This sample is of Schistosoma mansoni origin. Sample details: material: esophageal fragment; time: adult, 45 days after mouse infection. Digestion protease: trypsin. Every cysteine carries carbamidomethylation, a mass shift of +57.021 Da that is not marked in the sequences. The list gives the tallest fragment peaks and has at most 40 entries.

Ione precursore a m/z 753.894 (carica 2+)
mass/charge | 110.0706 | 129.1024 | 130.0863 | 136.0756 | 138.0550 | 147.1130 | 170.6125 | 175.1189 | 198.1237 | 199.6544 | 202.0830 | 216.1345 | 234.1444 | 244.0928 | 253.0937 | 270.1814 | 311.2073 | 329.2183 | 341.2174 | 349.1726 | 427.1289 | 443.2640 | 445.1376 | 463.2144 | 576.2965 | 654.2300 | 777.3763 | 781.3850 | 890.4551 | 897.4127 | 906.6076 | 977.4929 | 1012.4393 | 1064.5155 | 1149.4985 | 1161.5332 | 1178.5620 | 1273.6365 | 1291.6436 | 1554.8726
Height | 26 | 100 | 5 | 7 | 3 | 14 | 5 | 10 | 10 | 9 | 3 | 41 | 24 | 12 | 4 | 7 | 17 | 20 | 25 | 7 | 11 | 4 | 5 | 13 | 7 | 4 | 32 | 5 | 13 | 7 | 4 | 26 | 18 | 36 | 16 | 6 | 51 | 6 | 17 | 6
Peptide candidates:
1) SKINSSLSNLNDSK (confidence 0.99)
Molecular formula: C61H107N19O25 | Intensity explained: 71% | Precursor neutral mass: 1505.773 Da | Residues whose order the peaks leave open: S1-K2, S8-N9
Ion assignments:
147.11 y(1)
234.14 y(2)
349.17 y(3)
463.21 y(4)
576.30 y(5)
777.38 y(7)
890.46 y(8)
977.49 y(9)
1064.52 y(10)
1178.56 y(11)
1291.64 y(12)
216.13 b(2)
329.22 b(3)
443.26 b(4)
1273.64 b(12)
129.10 y(1)-H2O
130.09 y(1)-NH3
1161.53 y(11)-NH3
198.12 b(2)-H2O
311.21 b(3)-H2O
202.08 internal-NS